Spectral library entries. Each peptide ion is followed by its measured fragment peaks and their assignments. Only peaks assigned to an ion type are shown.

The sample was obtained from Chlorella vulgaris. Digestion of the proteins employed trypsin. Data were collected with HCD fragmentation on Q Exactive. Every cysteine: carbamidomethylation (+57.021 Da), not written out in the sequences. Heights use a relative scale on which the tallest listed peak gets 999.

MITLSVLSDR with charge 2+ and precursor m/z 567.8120
104.0530: 125 "imm M"
158.0921: 147 "y1-17"
175.1187: 563 "y1"
217.1358: 999 "a2"
245.1296: 268 "b2"
346.1786: 122 "b3"
360.1584: 291 "y3-17"
490.2626: 153 "y4"
589.3264: 130 "y5"
676.3605: 412 "y6"
789.4404: 140 "y7"
890.4943: 540 "y8"
Certainty: very high, 99%